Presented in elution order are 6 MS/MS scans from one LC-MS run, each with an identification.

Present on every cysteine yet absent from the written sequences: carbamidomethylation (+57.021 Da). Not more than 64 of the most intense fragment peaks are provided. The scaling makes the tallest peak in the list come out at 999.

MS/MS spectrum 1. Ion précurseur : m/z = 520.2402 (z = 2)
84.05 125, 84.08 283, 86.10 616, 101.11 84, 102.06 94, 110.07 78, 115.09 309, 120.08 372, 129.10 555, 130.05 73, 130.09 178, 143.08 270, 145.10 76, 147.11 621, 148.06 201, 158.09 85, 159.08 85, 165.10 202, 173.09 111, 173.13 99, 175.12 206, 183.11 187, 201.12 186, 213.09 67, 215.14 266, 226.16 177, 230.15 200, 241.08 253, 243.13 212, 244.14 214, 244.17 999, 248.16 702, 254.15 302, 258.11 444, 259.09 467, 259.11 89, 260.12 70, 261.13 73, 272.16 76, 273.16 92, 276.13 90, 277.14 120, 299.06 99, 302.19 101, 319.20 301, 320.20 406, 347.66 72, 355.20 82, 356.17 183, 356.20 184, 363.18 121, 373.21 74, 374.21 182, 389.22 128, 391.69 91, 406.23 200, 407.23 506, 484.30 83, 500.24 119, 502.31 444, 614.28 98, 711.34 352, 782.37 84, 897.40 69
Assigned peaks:
b3: 258.11
y6: 711.34
a2: 115.09
b2: 143.08
y1: 175.12
y6++: 356.17
y3: 363.18
y4: 500.24
y5: 614.28
y7++: 391.69
y1-NH3: 158.09
y7: 782.37
imm(H): 110.07
y6-NH3++: 347.66
y8: 897.40
Peptide call: AADAPNHGMR, 99%
Chemical formula: C41H66N16O14S
Calculated mass: 1038.4665 Da
Precursor neutral mass: 1038.466 Da

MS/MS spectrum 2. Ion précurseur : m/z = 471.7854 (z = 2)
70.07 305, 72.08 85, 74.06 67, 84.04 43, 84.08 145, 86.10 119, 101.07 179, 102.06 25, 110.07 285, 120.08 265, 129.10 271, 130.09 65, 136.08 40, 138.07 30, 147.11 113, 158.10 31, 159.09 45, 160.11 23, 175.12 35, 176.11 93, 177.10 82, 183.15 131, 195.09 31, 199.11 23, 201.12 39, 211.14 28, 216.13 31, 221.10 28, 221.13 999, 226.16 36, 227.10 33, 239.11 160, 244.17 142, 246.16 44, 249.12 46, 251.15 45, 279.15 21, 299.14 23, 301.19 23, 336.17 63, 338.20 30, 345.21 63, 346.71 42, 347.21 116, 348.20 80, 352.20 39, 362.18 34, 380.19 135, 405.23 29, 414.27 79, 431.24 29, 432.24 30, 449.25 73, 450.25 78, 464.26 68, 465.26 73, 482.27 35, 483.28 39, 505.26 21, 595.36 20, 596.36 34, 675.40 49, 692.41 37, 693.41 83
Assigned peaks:
imm(P): 70.07
y1-H2O: 129.10
imm(K-NH3): 84.08
imm(L/I): 86.10
y1: 147.11
imm(V): 72.08
y4: 414.27
y1-NH3: 130.09
b2: 216.13
b2-NH3: 199.11
Peptide call: SKVDVPGLK, 90%
Chemical formula: C42H75N11O13
Calculated mass: 941.5546 Da
Taxon: Staphylococcus aureus
Precursor neutral mass: 941.556 Da
Likely also present: TFPLHTPK [z=2] - y2 244.17, b2 249.12, y3 345.21, y4 482.27, y5 595.36, y6 692.41

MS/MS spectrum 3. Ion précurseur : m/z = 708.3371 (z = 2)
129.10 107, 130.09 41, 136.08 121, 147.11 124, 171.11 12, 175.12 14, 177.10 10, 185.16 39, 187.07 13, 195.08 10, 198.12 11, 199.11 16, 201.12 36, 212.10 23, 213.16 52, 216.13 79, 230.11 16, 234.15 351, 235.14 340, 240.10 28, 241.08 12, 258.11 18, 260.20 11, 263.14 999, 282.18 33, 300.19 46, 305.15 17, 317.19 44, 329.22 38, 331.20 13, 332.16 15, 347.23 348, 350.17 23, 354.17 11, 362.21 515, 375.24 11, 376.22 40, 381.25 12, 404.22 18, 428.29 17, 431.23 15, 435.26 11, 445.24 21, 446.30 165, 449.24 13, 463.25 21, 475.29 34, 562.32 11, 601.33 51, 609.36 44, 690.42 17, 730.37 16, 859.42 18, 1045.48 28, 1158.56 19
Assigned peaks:
y5: 601.33
b2-H2O: 240.10
y9: 1045.48
y10: 1158.56
b2: 258.11
y7: 859.42
a2: 230.11
y6: 730.37
y1: 175.12
b2-NH3: 241.08
y3: 375.24
b3-NH3: 354.17
Peptide call: QELGEEEPELSR, 90%
Chemical formula: C58H94N16O25
Calculated mass: 1414.6576 Da
Precursor neutral mass: 1414.660 Da

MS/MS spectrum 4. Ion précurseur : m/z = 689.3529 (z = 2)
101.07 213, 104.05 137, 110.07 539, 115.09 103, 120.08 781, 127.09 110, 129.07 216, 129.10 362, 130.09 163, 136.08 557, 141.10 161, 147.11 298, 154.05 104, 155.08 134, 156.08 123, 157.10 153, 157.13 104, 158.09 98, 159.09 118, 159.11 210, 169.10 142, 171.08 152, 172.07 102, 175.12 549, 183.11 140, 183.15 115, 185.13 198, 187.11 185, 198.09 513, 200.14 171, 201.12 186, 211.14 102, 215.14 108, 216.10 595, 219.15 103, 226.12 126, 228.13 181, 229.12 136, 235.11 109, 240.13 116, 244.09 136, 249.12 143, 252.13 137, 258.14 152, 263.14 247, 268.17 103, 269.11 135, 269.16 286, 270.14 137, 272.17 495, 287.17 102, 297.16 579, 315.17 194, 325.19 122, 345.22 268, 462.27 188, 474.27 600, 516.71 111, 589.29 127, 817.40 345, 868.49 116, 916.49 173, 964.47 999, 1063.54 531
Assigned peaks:
y8: 964.47
imm(F): 120.08
y4: 474.27
b3: 216.10
b4-H2O: 297.16
y1: 175.12
y9: 1063.54
b3-H2O: 198.09
y7: 817.40
y3: 345.22
b2: 129.07
a2: 101.07
int. SV-CO: 159.11
b4: 315.17
int. EV-CO: 201.12
int. SV: 187.11
int. ASV: 258.14
int. SV-H2O: 169.10
int. EV: 229.12
y5: 589.29
int. ASV-H2O: 240.13
a4: 287.17
y1-NH3: 158.09
Peptide call: GASVVFEVDEGLR, 99%
Chemical formula: C60H96N16O21
Calculated mass: 1376.6936 Da
Taxon: Staphylococcus aureus
Precursor neutral mass: 1376.691 Da

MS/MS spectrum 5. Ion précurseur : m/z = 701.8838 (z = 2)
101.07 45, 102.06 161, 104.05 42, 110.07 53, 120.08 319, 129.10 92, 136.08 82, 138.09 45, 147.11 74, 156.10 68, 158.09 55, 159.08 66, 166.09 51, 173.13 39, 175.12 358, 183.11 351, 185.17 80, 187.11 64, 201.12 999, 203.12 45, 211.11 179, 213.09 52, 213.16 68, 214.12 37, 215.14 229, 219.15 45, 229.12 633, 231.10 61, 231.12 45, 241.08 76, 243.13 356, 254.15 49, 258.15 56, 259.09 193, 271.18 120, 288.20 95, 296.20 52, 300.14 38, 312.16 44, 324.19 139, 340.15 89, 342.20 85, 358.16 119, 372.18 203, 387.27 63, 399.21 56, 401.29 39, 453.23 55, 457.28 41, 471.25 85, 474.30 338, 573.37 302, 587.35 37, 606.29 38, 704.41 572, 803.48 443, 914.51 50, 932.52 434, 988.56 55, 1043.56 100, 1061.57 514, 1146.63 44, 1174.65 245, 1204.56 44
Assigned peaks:
a2: 201.12
b2: 229.12
y6: 704.41
y9: 1061.57
y7: 803.48
y8: 932.52
y1: 175.12
int. IE: 243.13
y4: 474.30
y5: 573.37
y10: 1174.65
int. IE-CO: 215.14
int. IEE: 372.18
int. EE: 259.09
b2-H2O: 211.11
a1: 102.06
b3-H2O: 324.19
y2-NH3: 271.18
int. EEV: 358.16
y9-H2O: 1043.56
y2: 288.20
int. EEV-H2O: 340.15
b3: 342.20
b4: 471.25
int. VI-CO: 185.17
int. EE-H2O: 241.08
int. VI: 213.16
int. VS: 187.11
y3: 387.27
int. EE-CO: 231.10
y1-NH3: 158.09
b4-H2O: 453.23
y8-H2O: 914.51
int. VM: 231.12
int. VM-CO: 203.12
imm(M): 104.05
y4-NH3: 457.28
Peptide call: EVIEEVMVSVLR, 99%
Chemical formula: C61H107N15O20S
Calculated mass: 1401.7538 Da
Taxon: Staphylococcus aureus
Precursor neutral mass: 1401.753 Da

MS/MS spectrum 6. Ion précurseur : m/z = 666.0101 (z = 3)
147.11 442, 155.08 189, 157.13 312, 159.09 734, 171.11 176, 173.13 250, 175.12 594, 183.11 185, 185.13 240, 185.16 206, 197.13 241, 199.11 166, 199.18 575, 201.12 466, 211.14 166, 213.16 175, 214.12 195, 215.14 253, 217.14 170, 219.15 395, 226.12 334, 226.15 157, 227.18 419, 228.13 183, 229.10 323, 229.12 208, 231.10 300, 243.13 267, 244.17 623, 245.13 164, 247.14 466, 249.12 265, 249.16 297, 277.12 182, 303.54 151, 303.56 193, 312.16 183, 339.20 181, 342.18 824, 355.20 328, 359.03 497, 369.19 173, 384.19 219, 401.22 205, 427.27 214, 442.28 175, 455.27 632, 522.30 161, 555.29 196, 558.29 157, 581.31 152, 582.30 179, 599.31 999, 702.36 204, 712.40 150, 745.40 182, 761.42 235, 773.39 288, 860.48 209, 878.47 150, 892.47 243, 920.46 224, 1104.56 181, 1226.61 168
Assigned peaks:
y2: 244.17
b2: 247.14
y1: 147.11
a2: 219.15
y3-H2O: 355.20
y6: 761.42
y7: 860.48
y2-H2O: 226.15
b5-H2O: 558.29
Peptide call: VFVTEVVCDSVQFLEPK, 90%
Chemical formula: C91H142N20O28S
Calculated mass: 1995.0023 Da
Precursor neutral mass: 1995.008 Da

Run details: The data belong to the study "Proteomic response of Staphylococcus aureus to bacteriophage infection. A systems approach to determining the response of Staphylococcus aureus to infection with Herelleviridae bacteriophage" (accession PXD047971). Sample source (organism): Staphylococcus aureus. The digesting enzyme was trypsin. Instrument: Q Exactive HF.